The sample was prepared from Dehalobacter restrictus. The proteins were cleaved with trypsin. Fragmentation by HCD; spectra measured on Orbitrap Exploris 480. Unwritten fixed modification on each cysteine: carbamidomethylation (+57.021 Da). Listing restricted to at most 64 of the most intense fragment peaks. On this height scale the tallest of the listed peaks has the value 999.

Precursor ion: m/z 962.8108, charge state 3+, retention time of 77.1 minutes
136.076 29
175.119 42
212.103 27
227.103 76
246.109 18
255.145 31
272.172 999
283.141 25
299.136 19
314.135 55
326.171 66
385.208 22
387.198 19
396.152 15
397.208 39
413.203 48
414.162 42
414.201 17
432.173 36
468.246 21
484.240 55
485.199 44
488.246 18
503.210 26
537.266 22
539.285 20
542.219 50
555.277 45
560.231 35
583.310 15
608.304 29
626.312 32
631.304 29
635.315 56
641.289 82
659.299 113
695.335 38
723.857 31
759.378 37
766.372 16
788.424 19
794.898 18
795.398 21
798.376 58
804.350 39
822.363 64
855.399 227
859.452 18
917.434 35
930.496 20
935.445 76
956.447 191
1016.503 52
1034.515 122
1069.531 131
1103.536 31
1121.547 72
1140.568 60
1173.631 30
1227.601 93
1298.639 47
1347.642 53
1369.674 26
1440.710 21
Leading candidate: SGTADAGVYLVSPEVAAASALTGYFTDPR
Match confidence: very high
Not ruled out: none found
Mods: none; Mass error: +0.8 ppm; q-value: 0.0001; Neutral mass: 2885.411 Da; Stretches of unproven order: S1-T3, A4-D5, P13-E14
Marked peaks:
- y2+, 272.17
- y7+, 855.40
- y8+, 956.45
- y9+, 1069.53
- b11+, 1034.52
- b8+, 659.30
- y11+, 1227.60
- b8-H2O+, 641.29
- int. PE, 227.10
- b10+, 935.45
- b12+, 1121.55
- int. PEV, 326.17
- b9+, 822.36
- y10+, 1140.57
- y6+, 798.38
- y5+, 635.32
- int. SPE, 314.14
- b14+, 1347.64
- b11-H2O+, 1016.50
- b7-H2O+, 542.22
- int. VSPE, 413.20
- y12+, 1298.64
- b6-H2O+, 485.20
- y1+, 175.12
- b5-H2O+, 414.16
- int. PEVA, 397.21
- b9-H2O+, 804.35
- b5+, 432.17
- b7+, 560.23
- b10-H2O+, 917.43
- b12-H2O+, 1103.54
- y2-NH3+, 255.15
- imm. Y, 136.08
- a8+, 631.30
- b6+, 503.21
- y13+, 1369.67
- int. PEVAA, 468.25
- y14+, 1440.71
- int. PEVAAA, 539.29
- y3+, 387.20
- b4-H2O+, 299.14
- y4+, 488.25
- b3+, 246.11